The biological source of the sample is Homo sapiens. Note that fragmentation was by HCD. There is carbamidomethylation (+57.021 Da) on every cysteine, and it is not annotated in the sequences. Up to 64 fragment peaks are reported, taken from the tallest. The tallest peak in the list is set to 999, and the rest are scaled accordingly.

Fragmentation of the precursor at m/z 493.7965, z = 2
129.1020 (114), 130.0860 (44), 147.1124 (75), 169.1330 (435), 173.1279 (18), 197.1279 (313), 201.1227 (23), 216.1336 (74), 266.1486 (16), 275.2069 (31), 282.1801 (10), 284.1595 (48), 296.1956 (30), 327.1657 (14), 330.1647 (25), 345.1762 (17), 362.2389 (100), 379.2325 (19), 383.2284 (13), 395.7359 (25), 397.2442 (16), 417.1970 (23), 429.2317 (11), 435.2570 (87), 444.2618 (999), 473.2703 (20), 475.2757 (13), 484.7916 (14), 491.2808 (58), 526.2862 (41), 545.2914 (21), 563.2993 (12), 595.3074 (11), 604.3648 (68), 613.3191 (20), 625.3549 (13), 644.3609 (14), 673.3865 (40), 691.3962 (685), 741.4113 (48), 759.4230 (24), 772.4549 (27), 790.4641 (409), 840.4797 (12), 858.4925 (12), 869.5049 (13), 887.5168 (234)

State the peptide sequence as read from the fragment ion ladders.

Precursor: m/z 493.7965; charge: 2+; neutral mass: 985.578 Da.

y ions read from the C-terminal end; the starting point is water plus a proton (19.018):
y1 147.1124: +128.0946 = K
y2 275.2069: +128.0945 = K
y3 362.2389: +87.0320 = S
y4 491.2808: +129.0419 = E
y5 604.3648: +113.0840 = L/I
y6 691.3962: +87.0314 = S
y7 790.4641: +99.0679 = V
y8 887.5168: +97.0527 = P
Last y ion to MH+: 99.07 = V

b series, N-terminal residue first, counted from a proton (1.007):
b2 197.1279: +196.1206 = a gap that could be P + V
b3 296.1956: +99.0677 = V
b4 383.2284: +87.0328 = S
b6 625.3549: +242.1265 = a gap that could be E + L/I, or K + N
b8 840.4797: +215.1248 = a gap that could be K + S
How far from the last b ion to MH+ minus water? 128.10 = K

This spectrum was matched to VPVSLESKK, which has a computed mass of 985.581 Da. The ladders do not distinguish L from I.

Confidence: high
Peak assignments:
mz,ion
444.26,y8(2+)
691.40,y6
169.13,a2
790.46,y7
197.13,b2
887.52,y8
129.10,y1-18
362.24,y3
435.26,y8-18(2+)
147.11,y1
216.13,internal SK
604.36,y5
491.28,y4
284.16,internal PVS
130.09,y1-17
526.29,internal PVSLE
673.39,y6-18
275.21,y2
296.20,b3
772.45,y7-18
330.16,internal SLE
395.74,y7(2+)
417.20,internal SLES
201.12,internal SL
613.32,internal PVSLES
473.27,y4-18
173.13,internal SL-28
345.18,internal ESK
266.15,internal PVS-18
397.24,internal PVSL
327.17,internal ESK-18
484.79,precursor-18(2+)
625.35,b6
869.50,y8-18
383.23,b4
840.48,b8
429.23,internal VSLE